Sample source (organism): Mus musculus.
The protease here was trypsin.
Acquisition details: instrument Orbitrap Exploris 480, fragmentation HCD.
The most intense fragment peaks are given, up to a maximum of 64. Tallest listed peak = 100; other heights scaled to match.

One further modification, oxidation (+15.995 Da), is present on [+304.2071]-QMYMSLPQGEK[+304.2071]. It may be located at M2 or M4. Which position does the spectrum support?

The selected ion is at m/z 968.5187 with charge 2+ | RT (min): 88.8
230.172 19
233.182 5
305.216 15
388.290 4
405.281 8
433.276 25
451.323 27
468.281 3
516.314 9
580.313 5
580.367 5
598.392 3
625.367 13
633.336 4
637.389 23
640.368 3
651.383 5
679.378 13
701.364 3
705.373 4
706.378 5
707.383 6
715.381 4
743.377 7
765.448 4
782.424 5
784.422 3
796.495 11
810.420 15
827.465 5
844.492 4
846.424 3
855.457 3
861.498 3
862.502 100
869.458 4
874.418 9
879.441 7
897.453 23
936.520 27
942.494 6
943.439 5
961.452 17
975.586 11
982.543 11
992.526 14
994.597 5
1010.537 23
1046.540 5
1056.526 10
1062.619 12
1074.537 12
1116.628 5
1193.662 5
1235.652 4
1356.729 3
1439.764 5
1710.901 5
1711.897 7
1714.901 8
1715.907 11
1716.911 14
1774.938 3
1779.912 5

What is seen for b2 at 580.313, y8 at 1193.662 and y9 at 1356.729 fits M2 and does not fit M4. Modification site M2, peptide [+304.2071]-QM[+15.9949]YMSLPQGEK[+304.2071].

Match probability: 0.99
Fragment assignments: 451.323: y1 +K[+304.2071]; 580.367: y2 +E; 637.389: y3 +G; 765.448: y4 +Q; 862.502: y5 +P; 975.586: y6 +L; 1062.619: y7 +S; 1193.662: y8 +M; 1356.729: y9 +Y; 433.276: b1 +[+304.2071]-Q; 580.313: b2 +M[+15.9949]; 743.377: b3 +Y; 874.418: b4 +M; 961.452: b5 +S; 1074.537: b6 +L; 844.492: y5-H2O; 1439.764: y10-CH4SO; 516.314: b2-CH4SO; 679.378: b3-CH4SO; 810.420: b4-CH4SO; 897.453: b5-CH4SO; 943.439: b5-H2O; 1010.537: b6-CH4SO; 1056.526: b6-H2O; 1235.652: b8-CH4SO; 405.281: a1; 715.381: a3; 846.424: a4; 1046.540: a6; 936.520: precursor-CH4SO++; 305.216: intact tag